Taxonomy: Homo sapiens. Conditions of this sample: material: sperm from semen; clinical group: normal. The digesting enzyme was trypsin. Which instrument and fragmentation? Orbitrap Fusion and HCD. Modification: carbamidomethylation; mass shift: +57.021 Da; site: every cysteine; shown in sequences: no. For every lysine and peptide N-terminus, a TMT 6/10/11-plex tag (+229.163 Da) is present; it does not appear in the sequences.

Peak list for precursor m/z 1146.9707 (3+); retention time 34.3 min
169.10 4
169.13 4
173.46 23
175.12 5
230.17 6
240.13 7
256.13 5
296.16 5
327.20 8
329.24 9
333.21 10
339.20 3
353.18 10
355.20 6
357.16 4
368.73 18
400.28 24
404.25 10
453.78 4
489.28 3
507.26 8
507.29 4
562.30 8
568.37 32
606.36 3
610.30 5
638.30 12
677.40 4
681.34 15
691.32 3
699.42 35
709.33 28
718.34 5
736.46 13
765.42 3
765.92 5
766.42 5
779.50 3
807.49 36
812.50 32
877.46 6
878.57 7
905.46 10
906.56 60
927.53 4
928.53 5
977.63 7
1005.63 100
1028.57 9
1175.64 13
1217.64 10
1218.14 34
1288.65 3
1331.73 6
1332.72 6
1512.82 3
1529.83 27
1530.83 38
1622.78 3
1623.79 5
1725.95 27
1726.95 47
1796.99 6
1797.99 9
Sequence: VAPAPAAVVPPTGPGMAPVPTGVFTDIPISNIR, confident
Modifications: only the fixed ones | Theoretical neutral mass: 3437.8948 Da | Precursor error: -1.3 ppm | Intensity explained: 73% | Cleavages seen: 18 of 32 | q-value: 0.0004 | Taxon: Homo sapiens | Precursor neutral mass: 3437.890 Da | Stretches of unproven order: P3-A4, P5-A6, P10-M16, P18-V19, P20-T21, G22-V23, P28-I29, S30-I32
Peaks accounted for:
169.10 4 int(AP)
169.13 4 unassigned
173.46 23 unassigned
175.12 5 y1
230.17 6 whole tag
240.13 7 int(APA)
256.13 5 int(PTG)
296.16 5 int(PPT)
327.20 8 unassigned
329.24 9 b1
333.21 10 unassigned
339.20 3 int(PAAV)
353.18 10 int(PPTG)
355.20 6 int(VPTG)
357.16 4 int(PGMA)
368.73 18 unassigned
400.28 24 b2
404.25 10 unassigned
453.78 4 unassigned
489.28 3 y4
507.26 8 int(PPTGPG)
507.29 4 int(PAPAAV)
562.30 8 unassigned
568.37 32 b4
606.36 3 unassigned
610.30 5 unassigned
638.30 12 unassigned
677.40 4 unassigned
681.34 15 unassigned
691.32 3 unassigned
699.42 35 y6
709.33 28 unassigned
718.34 5 unassigned
736.46 13 b6
765.42 3 y14 2+
765.92 5 y14 2+ M+1
766.42 5 y14 2+ M+2
779.50 3 a7
807.49 36 b7
812.50 32 y7
877.46 6 unassigned
878.57 7 a8
905.46 10 unassigned
906.56 60 b8
927.53 4 y8
928.53 5 unassigned
977.63 7 a9
1005.63 100 b9
1028.57 9 y9
1175.64 13 y10
1217.64 10 y24 2+
1218.14 34 unassigned
1288.65 3 unassigned
1331.73 6 y12
1332.72 6 unassigned
1512.82 3 unassigned
1529.83 27 y14
1530.83 38 y14 M+1
1622.78 3 unassigned
1623.79 5 unassigned
1725.95 27 y16
1726.95 47 y16 M+1
1796.99 6 y17
1797.99 9 y17 M+1